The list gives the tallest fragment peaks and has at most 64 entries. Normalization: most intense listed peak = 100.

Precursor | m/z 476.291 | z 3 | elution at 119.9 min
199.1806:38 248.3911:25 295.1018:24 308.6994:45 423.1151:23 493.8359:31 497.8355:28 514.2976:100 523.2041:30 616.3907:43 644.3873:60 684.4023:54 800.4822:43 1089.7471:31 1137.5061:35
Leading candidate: GFRLGIVGLPNVGK
Confidence in the match: probable, 90%
Modified residues: none
Bond coverage: 4 of 13
Precursor neutral mass: 1425.851 Da
Peak assignments: y5 = 514.2976; b6 = 644.3873; y7 = 684.4023; a6 = 616.3907; b8 = 800.4822

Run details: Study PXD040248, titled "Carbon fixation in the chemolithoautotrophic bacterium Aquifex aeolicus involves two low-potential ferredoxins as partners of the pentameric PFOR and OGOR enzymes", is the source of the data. The sample was taken from Aquifex aeolicus. Sample details: strain: VF5; material: cells; medium: SME mineral medium with H2/CO2 and thiosulfate; time: late exponential phase; extract: soluble fraction. Enzymatic digestion was performed using trypsin. MS instrument: Q Exactive | fragmentation: HCD.